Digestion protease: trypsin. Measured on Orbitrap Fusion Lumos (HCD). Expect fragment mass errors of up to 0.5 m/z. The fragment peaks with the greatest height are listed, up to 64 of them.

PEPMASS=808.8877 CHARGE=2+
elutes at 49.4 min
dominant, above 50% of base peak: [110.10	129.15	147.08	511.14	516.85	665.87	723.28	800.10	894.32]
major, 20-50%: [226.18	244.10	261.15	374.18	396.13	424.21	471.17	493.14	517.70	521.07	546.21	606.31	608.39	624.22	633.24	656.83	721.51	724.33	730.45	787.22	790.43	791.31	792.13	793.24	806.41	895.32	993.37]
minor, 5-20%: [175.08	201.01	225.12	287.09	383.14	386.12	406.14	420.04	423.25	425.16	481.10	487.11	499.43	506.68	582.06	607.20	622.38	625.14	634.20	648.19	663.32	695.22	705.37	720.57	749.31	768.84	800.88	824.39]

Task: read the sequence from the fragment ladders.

With a charge of 2+, the precursor at m/z 808.8877 amounts to 1615.761 Da as a neutral molecule.

Series: y; read from: C-terminus; start: water plus a proton (19.018):
y1 147.08: +128.06 = K/Q
y2 261.15: +114.07 = N
y3 374.18: +113.03 = L/I
y5 546.21: +172.03 = possibly A + T, or D + G (order not shown)
y6 633.24: +87.03 = S
y7 793.24: +160.00 = C(+57.02)
y8 894.32: +101.08 = T
y9 993.37: +99.05 = V
Last y ion to whole peptide (MH+): 623.40 = an open gap

b-ion ladder, read starting at the N-terminus, from a single proton (1.007):
b 287.09: +286.08 = an open gap
b 424.21: +137.12 = H
b 511.14: +86.93 = S
b 624.22: +113.08 = L/I
b 723.28: +99.06 = V
b 824.39: +101.11 = T

Reading, N- to C-terminus: {286.08}HSLVTC[Carbamidomethyl]S{172.03}LN(K/Q) (unresolved stretches are given as masses). I and L are not distinguished.

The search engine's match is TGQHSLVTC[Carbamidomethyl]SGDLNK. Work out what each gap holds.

TGQ weighs 286.128, for the gap of 286.08.
GD weighs 172.048, for the gap of 172.03.
Calculated mass 1615.762 Da; observed 1615.761 Da.

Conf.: 99%
Marked peaks: y1 = 147.08 | y2 = 261.15 | y3 = 374.18 | y5 = 546.21 | y6 = 633.24 | y7 = 793.24 | y8 = 894.32 | y9 = 993.37 | y12++ = 665.87 | b3 = 287.09 | b4 = 424.21 | b5 = 511.14 | b6 = 624.22 | b7 = 723.28 | b8 = 824.39 | b12++ = 622.38 | y2-NH3 = 244.10 | y4-H2O = 471.17 | b4-H2O = 406.14 | b5-H2O = 493.14 | b6-H2O = 606.31 | b7-H2O = 705.37 | b8-H2O = 806.41 | a4 = 396.13 | precursor-H2O++ = 800.10 | imm. H = 110.10 | b4 M+1 = 425.16 | b6 M+1 = 625.14 | b7 M+1 = 724.33 | y8 M+1 = 895.32